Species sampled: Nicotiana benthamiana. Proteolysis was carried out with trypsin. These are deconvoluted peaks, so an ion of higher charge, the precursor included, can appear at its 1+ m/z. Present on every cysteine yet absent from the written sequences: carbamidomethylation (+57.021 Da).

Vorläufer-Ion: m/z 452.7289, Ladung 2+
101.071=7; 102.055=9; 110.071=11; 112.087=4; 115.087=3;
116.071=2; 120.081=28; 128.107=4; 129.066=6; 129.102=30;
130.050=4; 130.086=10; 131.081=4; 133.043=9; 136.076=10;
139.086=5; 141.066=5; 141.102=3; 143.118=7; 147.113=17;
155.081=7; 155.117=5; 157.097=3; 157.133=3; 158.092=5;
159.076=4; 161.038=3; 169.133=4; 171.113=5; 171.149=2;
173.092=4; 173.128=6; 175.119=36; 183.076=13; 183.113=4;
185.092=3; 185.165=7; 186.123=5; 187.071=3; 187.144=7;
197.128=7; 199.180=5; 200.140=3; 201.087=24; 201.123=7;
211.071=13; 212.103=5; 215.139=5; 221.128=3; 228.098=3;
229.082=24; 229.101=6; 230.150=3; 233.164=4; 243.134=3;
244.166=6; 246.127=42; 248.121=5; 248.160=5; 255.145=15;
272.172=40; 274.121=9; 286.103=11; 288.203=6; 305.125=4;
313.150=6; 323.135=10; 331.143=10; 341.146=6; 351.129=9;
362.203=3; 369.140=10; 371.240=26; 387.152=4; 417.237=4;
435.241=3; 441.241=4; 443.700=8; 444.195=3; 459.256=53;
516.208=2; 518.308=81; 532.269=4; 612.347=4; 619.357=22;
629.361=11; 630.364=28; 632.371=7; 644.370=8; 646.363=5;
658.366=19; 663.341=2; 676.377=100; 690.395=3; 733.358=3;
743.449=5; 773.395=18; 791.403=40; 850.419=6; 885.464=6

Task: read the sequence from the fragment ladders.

A neutral mass of 903.443 Da follows from the precursor at m/z 452.7289 with charge 2+.

Stepping through the y ions from the C-terminus, beginning from water plus a proton (19.018):
y1 175.119: +156.101 = R
y2 272.172: +97.053 = P
y3 371.240: +99.068 = V
y4 518.308: +147.068 = F
y5 619.357: +101.049 = T
y6 676.377: +57.020 = G
y7 791.403: +115.026 = D
End of the y ladder to MH+: 113.05 = A with the terminal +42.01

Take a proton (1.007) as the start and read the b series from the N-terminus:
b2 229.082: +228.075 = perhaps M + P, or N + N (order unknown)
b3 286.103: +57.021 = G
b4 387.152: +101.049 = T

The peptide assignment is (ac)-ADGTFVPR, for which the calculated mass is 903.445 Da.

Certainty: 0.85
Annotated peaks: 112.087 imm. R-NH3, 120.081 imm. F, 131.081 internal GT-CO, 141.066 internal GT-H2O, 158.092 y1-NH3, 159.076 internal GT, 169.133 internal VP-CO, 175.119 y1, 197.128 internal VP, 201.087 a2, 211.071 b2-H2O, 229.082 b2, 255.145 y2-NH3, 272.172 y2, 286.103 b3, 369.140 b4-H2O, 371.240 y3, 387.152 b4, 516.208 b5-H2O, 518.308 y4, 619.357 y5, 658.366 y6-H2O, 676.377 y6, 773.395 y7-H2O, 791.403 y7